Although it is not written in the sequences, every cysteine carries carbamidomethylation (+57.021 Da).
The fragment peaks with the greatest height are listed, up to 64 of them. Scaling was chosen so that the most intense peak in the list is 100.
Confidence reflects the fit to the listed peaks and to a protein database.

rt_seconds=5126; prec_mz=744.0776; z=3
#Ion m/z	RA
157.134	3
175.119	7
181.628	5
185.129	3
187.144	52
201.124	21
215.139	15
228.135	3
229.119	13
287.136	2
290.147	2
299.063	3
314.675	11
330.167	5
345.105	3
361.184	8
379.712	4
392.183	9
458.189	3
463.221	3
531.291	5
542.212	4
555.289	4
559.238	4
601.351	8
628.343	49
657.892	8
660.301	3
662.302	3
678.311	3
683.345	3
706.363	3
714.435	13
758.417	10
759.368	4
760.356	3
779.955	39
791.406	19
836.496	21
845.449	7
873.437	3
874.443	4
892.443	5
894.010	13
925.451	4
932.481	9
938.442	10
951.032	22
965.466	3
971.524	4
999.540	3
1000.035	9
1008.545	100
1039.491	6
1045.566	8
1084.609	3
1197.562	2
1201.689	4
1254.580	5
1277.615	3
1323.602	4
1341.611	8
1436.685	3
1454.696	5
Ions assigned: 175.119 y(1) +R, 1201.689 y(11), 601.351 y(11)++, 657.892 y(12)++ +I, 714.435 y(13)++ +L, 779.955 y(14)++ +M, 836.496 y(15)++ +I, 894.010 y(16)++ +D, 951.032 y(17)++ +N, 1008.545 y(18)++ +D, 215.139 b(2) +TL, 330.167 b(3) +D, 559.238 b(5) +ND, 999.540 y(18)-H2O++, 1000.035 y(18)-NH3++, 542.212 b(5)-NH3, 187.144 a(2), 157.134 internal-LA-CO, 185.129 internal-LA, 201.124 internal-VT, 228.135 internal-LN, 345.105 internal-DND, 458.189 internal-LDND
Top candidate: TLDNDIMLIKLASP(+15.99)VTLNSR
Estimated probability: 85%
Modifications: oxidation on P14
Calculated mass: 2229.2039 Da
Matched intensity: 58%
Observed mass: 2229.211 Da
Likely also present: DLYANTVLSGGTTM(+15.99)YPGIADR/3 at m/z 744.36, with 229.119 b(2), 290.147 y(2), 361.184 y(3), 392.183 b(3), 463.221 b(4), 531.291 y(5), 628.343 y(6), 678.311 b(6), 791.406 y(7), 938.442 y(8), 1039.491 y(9), 1197.562 y(11), 1254.580 y(12), 1341.611 y(13), 1454.696 y(14)

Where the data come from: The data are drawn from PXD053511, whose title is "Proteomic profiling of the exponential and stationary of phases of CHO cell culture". Species sampled: Cricetulus griseus. Cleavage enzyme: trypsin. Data were collected with HCD fragmentation on Orbitrap Eclipse.